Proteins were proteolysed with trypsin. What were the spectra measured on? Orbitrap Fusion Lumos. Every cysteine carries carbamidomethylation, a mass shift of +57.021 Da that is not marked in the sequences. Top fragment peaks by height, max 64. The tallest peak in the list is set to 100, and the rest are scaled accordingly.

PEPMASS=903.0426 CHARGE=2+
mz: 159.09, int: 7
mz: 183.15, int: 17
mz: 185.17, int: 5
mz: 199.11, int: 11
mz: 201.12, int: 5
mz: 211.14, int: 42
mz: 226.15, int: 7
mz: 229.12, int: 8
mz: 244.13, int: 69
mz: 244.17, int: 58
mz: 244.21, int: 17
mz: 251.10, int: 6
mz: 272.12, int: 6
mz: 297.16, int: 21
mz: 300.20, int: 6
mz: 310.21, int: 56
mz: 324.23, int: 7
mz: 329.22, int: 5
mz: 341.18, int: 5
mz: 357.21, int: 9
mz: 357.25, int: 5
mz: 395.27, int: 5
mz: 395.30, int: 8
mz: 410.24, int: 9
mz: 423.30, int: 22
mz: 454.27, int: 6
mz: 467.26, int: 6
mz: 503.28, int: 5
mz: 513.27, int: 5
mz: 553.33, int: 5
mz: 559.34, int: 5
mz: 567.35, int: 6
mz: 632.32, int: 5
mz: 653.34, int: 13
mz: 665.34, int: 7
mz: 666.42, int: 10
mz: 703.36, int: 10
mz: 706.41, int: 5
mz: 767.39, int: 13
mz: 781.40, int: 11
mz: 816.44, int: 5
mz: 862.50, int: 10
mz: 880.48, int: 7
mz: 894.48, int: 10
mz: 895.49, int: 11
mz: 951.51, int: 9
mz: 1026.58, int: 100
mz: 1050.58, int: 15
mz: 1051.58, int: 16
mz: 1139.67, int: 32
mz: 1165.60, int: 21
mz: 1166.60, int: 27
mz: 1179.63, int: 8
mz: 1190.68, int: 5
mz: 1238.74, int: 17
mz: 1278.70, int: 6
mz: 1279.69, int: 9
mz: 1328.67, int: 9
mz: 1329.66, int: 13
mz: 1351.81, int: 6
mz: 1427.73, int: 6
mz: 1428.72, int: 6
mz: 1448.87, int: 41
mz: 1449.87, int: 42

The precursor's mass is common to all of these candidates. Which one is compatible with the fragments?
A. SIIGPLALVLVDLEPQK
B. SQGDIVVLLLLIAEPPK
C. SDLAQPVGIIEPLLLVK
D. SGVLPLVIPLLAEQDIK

D, i.e. SGVLPLVIPLLAEQDIK.

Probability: 0.99
Peaks accounted for:
  503.28 y4
  632.32 y5 +E
  703.36 y6 +A
  816.44 y7 +L
  1026.58 y9 +PL
  1139.67 y10 +I
  1238.74 y11 +V
  1351.81 y12 +L
  1448.87 y13 +P
  244.13 b3 +SGV
  357.21 b4 +L
  454.27 b5 +P
  567.35 b6 +L
  666.42 b7 +V
  329.22 a4
  310.21 VLP internal
  324.23 LPL internal
  395.27 PLLA internal
  423.30 VLPL internal
  1449.87 y13 isotope